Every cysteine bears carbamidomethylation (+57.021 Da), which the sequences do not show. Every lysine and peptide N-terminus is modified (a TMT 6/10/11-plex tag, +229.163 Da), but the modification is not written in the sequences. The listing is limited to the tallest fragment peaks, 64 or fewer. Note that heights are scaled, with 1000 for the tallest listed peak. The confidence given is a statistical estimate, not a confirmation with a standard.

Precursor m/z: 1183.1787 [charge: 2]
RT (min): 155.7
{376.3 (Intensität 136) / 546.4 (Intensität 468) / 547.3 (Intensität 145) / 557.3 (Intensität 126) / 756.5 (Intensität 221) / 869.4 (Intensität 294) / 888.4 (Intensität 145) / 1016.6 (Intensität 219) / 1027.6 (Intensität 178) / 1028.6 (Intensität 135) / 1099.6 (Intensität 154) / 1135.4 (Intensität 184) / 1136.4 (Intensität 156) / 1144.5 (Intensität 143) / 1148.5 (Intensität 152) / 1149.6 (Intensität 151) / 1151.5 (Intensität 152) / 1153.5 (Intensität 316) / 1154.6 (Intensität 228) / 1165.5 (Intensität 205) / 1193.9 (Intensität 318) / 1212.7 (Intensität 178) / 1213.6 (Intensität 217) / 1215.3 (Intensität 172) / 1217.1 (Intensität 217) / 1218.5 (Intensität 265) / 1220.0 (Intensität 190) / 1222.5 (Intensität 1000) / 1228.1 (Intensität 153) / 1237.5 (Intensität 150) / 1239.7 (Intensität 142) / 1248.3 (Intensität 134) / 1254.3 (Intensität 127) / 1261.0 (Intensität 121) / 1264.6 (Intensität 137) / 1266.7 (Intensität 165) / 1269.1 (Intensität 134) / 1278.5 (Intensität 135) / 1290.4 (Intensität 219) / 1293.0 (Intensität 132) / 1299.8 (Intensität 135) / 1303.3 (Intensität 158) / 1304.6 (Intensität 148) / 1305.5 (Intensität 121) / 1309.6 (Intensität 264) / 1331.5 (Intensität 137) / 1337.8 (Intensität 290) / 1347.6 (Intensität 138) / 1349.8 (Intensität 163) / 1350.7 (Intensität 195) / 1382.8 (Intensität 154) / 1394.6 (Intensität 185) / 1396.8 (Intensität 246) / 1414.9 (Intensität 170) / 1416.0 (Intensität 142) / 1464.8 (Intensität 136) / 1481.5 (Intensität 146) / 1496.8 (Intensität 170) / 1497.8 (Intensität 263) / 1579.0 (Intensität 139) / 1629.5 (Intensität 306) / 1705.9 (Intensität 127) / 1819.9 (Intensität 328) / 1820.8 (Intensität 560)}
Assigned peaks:
376.3 y1
546.4 y3
888.4 y6
1016.6 y7
1153.5 y8
1266.7 y9
1496.8 y11
557.3 b3
756.5 b5
869.4 b6
1099.6 b8
1212.7 b9
1349.8 b10
1819.9 b14
547.3 y3 iso1
1154.6 y8 iso1
Interpretation: DVLAQITELHQNLDGLK
ID confidence: confident
Mods: only the fixed ones; Calculated mass: 2364.3419 Da; Precursor error: +0.4 ppm; Matched intensity: 27%; Bonds covered: 9 of 16; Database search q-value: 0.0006; Source protein: Laminin subunit alpha-2 (LAMA2, P24043); Location: 2050-2066; Neutral mass: 2364.343 Da; Order not fixed by the main ion series: D1-L3, A4-Q5, T7-E8, N12-D14, G15-L16

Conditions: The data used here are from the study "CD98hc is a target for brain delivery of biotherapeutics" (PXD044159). Organism of origin: Homo sapiens. The study engineers an Fc-based transport vehicle binding CD98hc (SLC3A2) to carry antibodies across the blood-brain barrier, and characterises its kinetics and biodistribution in knock-in mice and cynomolgus monkeys. These runs are TMT-multiplexed proteomics of isolated brain vessels (capillaries), likely used to profile membrane transporter targets such as CD98hc at the blood-brain barrier. The runs are two TMT sets, each split into 8 high-pH fractions. Proteolysis: trypsin. Spectra were acquired by CID fragmentation; the instrument was Orbitrap Fusion. The fragment scans are low resolution (about ±0.5 m/z).